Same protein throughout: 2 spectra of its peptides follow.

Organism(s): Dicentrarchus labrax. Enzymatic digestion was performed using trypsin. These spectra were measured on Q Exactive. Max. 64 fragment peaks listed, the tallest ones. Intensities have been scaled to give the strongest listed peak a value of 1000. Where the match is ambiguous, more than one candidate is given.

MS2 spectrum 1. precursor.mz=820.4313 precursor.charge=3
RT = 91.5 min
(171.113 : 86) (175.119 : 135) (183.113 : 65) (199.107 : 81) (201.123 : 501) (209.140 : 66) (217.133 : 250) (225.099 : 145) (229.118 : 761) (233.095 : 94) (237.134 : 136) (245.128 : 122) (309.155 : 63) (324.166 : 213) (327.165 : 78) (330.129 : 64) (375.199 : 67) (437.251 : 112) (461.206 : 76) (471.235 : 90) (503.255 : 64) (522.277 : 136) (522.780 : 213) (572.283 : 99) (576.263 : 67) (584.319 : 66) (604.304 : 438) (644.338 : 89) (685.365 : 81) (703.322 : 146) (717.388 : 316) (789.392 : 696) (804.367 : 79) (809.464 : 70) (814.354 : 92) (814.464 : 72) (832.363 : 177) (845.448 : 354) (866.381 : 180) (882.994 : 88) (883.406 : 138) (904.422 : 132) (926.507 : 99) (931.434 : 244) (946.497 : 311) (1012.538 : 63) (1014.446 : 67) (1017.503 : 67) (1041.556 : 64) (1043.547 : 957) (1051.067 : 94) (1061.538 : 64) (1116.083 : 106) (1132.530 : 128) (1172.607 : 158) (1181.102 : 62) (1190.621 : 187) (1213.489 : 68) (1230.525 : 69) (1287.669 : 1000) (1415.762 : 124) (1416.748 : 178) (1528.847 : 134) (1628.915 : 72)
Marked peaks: y1 +R (175.119), y3 +AE (375.199), y4 +Q (503.255), y5 +T (604.304), y6 +I (717.388), y7 +Q (845.448), y8 +T (946.497), y9 +P (1043.547), y9^2 (522.277), y10 +F (1190.621), y11 +P (1287.669), y11^2 (644.338), y12 +K (1415.762), y13 +L (1528.847), y14^2 +V (814.464), y15^2 +H (882.994), y16^2 +S (926.507), y19^2 +MTF (1116.083), b2 +VE (229.118), b4 +MT (461.206), b7 +FSH (832.363), b8 +V (931.434), b10 +LK (1172.607), y18-18^2 (1041.556), b7-18 (814.354), a2 (201.123), a7 (804.367), int PT-28 (171.113), int PT (199.107), int HV-28 (209.140), int PF-28 (217.133), int SH (225.099), int MT (233.095), int HV (237.134), int PF (245.128), int PTQ-18 (309.155), int SHV (324.166), int PTQ (327.165), int SHVL (437.251), int FSHV (471.235)
Top candidate: VEMTFSHVLKPFPTQITQAER
Confidence: almost certain

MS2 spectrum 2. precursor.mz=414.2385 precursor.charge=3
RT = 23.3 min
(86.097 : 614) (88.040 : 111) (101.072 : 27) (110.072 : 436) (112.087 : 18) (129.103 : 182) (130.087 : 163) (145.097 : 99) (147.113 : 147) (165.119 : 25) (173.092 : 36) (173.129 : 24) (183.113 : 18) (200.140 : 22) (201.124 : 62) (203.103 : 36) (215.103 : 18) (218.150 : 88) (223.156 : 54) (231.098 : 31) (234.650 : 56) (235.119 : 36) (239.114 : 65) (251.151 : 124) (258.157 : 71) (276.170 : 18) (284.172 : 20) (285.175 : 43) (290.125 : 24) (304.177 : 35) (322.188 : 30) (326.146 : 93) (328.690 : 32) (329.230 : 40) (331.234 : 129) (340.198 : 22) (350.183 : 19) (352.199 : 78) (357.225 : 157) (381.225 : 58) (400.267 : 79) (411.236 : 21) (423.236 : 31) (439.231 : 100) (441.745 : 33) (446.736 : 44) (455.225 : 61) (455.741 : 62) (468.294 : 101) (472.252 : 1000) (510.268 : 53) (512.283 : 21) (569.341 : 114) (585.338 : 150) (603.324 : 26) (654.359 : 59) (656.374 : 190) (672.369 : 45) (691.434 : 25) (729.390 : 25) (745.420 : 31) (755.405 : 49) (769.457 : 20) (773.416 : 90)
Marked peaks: y1 +K (147.113), y2 +A (218.150), y3 +L (331.234), y4 +H (468.294), y4^2 (234.650), y5 +T (569.341), y5^2 (285.175), y6 +S (656.374), y6^2 (328.690), y7 +L (769.457), b2 +RT (258.157), b3 +V (357.225), b4 +D (472.252), b5 +L (585.338), b6 +S (672.369), b7 +T (773.416), b8^2 +H (455.741), b9^2 +L (512.283), y1-18 (129.103), y1-17 (130.087), y2-18 (200.140), y2-17 (201.124), y5-18^2 (276.170), b3-17 (340.198), b4-17 (455.225), b6-18 (654.359), b7-18 (755.405), b8-18^2 (446.736), a3 (329.230), a7 (745.420), int VD (215.103), int HL-28 (223.156), int TH (239.114), int HL (251.151), int HLA (322.188), int STH (326.146), int THL (352.199), int THLA (423.236), int LSTH (439.231), Imm-L/I (86.097), Imm-D (88.040), Imm-H (110.072), Imm-R-17 (112.087)
Top candidate: RTVDLSTHLAK
Confidence: almost certain

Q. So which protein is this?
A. Dolichyl-diphosphooligosaccharide--protein glycosyltransferase subunit 1 (rpn1, A0A8C4HS16).

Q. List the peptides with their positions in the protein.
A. RTVDLSTHLAK (38-48), VEMTFSHVLKPFPTQITQAER (128-148).

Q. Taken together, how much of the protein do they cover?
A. They account for 32 of the protein's 604 residues (5%).